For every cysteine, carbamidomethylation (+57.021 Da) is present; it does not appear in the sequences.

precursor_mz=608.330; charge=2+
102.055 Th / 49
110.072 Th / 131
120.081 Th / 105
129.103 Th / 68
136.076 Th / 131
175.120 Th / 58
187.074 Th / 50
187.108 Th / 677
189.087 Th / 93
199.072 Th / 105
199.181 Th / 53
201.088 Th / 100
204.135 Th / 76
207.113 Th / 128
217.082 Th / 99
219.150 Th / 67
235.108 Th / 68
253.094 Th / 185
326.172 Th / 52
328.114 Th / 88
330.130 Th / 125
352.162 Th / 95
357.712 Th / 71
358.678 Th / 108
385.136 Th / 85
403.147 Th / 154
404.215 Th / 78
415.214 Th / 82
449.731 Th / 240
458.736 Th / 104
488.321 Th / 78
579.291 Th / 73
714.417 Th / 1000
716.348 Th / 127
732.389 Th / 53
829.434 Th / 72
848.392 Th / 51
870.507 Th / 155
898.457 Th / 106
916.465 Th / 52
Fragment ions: 187.108 (y2) | 253.094 (b2) | 352.162 (b3) | 579.291 (b5) | 716.348 (b6) | 358.678 (b6^2) | 829.434 (b7) | 916.465 (b8) | 458.736 (b8^2) | 898.457 (b8-H2O) | 449.731 (b8-H2O^2) | 110.072 (immonium H)
Top hit: DHVLNHLSIPA
Match probability: 99%
PTMs: none
Bonds covered: 7 of 10
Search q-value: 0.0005
Precursor neutral mass: 1214.645 Da
Stretches of unproven order: D1-H2, L4-N5, P10-A11

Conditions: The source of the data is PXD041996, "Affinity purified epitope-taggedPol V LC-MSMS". This one is from Arabidopsis thaliana. RNA polymerase V was affinity purified from an Arabidopsis thaliana T87 cell line stably expressing FLAG-tagged NRPE1 and analysed by LC-MS/MS to confirm its subunit composition, supporting a cryo-EM structure of the Pol V elongation complex bound to KTF1. A single run was acquired. Sample details: strain: T87 cell line; material: cultured cells; genotype: stably expressing 3xFLAG-10xHis-NRPE1 and GFP; extract: anti-FLAG affinity purified Pol V complex; medium: JPL3 medium. Digest: trypsin. The measurements used Q Exactive as the mass spectrometer and HCD for fragmentation.